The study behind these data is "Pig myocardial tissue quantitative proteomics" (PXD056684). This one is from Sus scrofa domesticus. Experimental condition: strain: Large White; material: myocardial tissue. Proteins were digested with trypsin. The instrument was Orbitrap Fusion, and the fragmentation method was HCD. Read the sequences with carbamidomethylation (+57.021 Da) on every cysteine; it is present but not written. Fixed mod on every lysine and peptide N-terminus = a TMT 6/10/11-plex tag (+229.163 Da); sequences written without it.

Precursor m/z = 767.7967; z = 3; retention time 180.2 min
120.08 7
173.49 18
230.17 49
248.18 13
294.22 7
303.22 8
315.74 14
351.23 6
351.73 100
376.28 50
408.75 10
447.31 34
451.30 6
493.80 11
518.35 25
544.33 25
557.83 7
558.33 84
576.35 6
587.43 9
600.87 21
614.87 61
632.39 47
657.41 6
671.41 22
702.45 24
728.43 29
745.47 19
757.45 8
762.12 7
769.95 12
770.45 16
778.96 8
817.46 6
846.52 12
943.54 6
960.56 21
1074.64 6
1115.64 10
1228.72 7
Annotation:
mz,ion
376.28,y1
447.31,y2
518.35,y3
632.39,y4
745.47,y5
846.52,y6
960.56,y7
587.43,b1
294.22,b1^2
702.45,b2
351.73,b2^2
408.75,b3^2
493.80,b5^2
1115.64,b6
558.33,b6^2
1228.72,b7
614.87,b7^2
671.41,b8^2
728.43,b9^2
778.96,b10^2
943.54,y7-NH3
769.95,b10-H2O^2
762.12,p-NH3^3
230.17,whole tag
770.45,b10-H2O^2 iso1
Match: KN(+0.98)NLGELINTLNAAK [99%]
Modifications: deamidation on N2 | Elemental formula: C93[13C]12H180N23[15N]3O30 | Calculated monoisotopic mass: 2300.3672 Da | Intensity explained: 81% | Bonds covered: 13 of 14 | Order not fixed by the main ion series: L4-G5